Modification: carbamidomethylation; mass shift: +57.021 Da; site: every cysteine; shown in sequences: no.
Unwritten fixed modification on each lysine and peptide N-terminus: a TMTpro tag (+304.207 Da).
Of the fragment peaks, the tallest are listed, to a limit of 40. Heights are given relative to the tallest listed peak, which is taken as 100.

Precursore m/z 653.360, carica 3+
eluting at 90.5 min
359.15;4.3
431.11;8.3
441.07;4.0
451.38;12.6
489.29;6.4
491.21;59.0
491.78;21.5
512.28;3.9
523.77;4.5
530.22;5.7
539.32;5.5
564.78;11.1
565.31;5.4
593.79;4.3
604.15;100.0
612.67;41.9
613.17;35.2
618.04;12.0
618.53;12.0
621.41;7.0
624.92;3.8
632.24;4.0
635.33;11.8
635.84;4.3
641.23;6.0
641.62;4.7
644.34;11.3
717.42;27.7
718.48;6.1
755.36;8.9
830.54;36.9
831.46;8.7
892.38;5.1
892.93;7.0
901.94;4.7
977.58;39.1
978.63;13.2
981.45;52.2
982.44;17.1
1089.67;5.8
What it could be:
1) ALLDLFPENESLHR, secure
PTMs: only the fixed ones; Molecular formula: C82[13C]7H141N21[15N]2O26; Share of listed intensity explained: 48%; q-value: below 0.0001; Protein: Urocanate hydratase (hutU, A0A291Q9T0); Species: Streptomyces formicae; Order not shown by the fragments: A1-L2, L3-D4, P7-E8, S11-H13
Marked peaks:
- 512.28: y4
- 641.23: y5
- 755.36: y6
- 981.45: y8
- 491.21: y8++
- 564.78: y9++
- 621.41: y10++
- 489.29: b2
- 717.42: b4
- 830.54: b5
- 977.58: b6
- 892.93: b13++
- 718.48: b4 isotope
- 831.46: b5 isotope
- 978.63: b6 isotope
- 982.44: y8 isotope

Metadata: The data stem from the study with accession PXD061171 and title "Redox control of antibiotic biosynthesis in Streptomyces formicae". Organism of origin: Streptomyces formicae. Biomass from SFM agar (5 days, cellophane) lysed in SDS, chloroform/methanol precipitation, trypsin digestion in SDC, TMT16plex labelling, pooled, high-pH reversed-phase fractionation, LC-MS/MS on Orbitrap Eclipse. Conditions of this sample: material: whole-cell biomass; medium: SFM agar; time: 5 days growth. Digestion enzyme: trypsin. Note that the data were acquired on Orbitrap Eclipse with CID fragmentation. Fragment tolerance: 0.5 m/z.